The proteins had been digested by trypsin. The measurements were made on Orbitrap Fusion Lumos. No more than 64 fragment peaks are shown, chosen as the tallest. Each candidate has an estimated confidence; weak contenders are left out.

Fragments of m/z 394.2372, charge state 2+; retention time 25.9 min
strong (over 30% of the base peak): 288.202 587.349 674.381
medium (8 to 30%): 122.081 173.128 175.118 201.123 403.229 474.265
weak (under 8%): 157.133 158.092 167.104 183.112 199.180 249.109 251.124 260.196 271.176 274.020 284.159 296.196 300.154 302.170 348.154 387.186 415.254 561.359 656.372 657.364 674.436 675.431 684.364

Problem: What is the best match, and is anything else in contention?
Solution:
  ISLADLR - near certain, 99%

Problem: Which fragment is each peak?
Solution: 674.38 y6, 288.20 y2, 587.35 y5, 474.27 y4, 173.13 a2, 201.12 b2, 175.12 y1, 403.23 y3, 656.37 y6-H2O, 271.18 y2-NH3, 300.15 internal LAD, 296.20 b3-H2O, 387.19 internal SLAD, 158.09 y1-NH3, 183.11 b2-H2O

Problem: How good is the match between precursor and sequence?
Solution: With a calculated m/z of 394.2373, the error comes to -0.1 ppm.

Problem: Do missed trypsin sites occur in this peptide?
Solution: No, none.

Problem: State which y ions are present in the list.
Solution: y1, y2, y3, y4, y5 and y6.